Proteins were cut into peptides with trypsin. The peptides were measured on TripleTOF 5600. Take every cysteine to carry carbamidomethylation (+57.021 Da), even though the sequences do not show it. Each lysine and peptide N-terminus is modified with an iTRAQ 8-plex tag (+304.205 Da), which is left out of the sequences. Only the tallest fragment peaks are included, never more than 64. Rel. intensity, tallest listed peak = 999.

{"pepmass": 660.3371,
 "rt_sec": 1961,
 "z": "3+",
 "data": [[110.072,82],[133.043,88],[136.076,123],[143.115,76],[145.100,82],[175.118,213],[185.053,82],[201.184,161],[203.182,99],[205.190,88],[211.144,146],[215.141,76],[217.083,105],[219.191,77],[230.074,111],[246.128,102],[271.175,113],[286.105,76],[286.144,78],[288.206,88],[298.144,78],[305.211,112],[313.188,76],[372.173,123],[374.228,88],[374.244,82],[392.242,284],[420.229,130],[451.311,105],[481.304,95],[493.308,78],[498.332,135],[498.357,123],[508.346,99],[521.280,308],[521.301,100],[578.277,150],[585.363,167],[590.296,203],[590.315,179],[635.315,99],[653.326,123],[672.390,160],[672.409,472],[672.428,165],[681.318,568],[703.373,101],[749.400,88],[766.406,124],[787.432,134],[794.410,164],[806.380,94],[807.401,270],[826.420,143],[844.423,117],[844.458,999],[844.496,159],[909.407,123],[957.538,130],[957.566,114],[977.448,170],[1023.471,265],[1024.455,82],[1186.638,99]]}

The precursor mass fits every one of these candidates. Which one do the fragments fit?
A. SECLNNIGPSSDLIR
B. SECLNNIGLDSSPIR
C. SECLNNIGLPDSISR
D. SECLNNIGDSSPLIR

Answer D: SECLNNIGDSSPLIR. For the b and y ions, the match counts are 9 for A, 9 for B, 8 for C and 12 for D.

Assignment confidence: confident
Explained peaks:
y1 175.118
y2 288.206
y4 498.332
y5 585.363
y6 672.409
y7 787.432
y8 844.458
y9 957.538
b1 392.242
b2 521.280
b3 681.318
b4 794.410
y2-NH3 271.175
y4-NH3 481.304
a3 653.326
a4 766.406
int(PL) 211.144
C(cam) immonium 133.043
whole tag 305.211